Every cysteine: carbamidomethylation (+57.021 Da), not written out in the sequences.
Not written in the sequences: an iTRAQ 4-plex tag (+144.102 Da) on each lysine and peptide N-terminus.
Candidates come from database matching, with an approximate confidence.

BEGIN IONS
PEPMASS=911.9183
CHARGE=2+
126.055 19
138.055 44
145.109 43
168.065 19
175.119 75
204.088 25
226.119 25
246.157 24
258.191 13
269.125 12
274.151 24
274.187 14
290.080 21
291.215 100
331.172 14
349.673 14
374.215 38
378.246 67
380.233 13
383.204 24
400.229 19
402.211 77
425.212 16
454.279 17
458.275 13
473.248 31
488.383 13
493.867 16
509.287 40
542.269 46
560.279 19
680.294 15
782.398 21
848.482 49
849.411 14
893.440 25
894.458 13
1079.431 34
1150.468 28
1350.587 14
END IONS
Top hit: EGAASLAGSCGCGTPQR [confident, 99%]
Mods: only the fixed ones
Calculated monoisotopic mass: 1821.8220 Da
Matched intensity: 47%
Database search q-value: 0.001
Species: Mus musculus
Measured neutral mass: 1821.822 Da
Fragment assignments:
  145.11 intact tag
  175.12 y1+
  226.12 int. PQ
  246.16 a1+
  274.15 b1+
  331.17 b2+
  374.22 a3+
  383.20 y3-NH3+
  400.23 y3+
  402.21 b3+
  473.25 b4+
  542.27 b5-H2O+
  560.28 b5+
  1079.43 y10+
  1150.47 y11+
  1350.59 y13+

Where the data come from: The sample comes from Mus musculus. Recorded for this sample: material: sperm; itraq mix: Cmtm4 knockout and wild type. Digestion was done with trypsin. Data were collected on Q Exactive.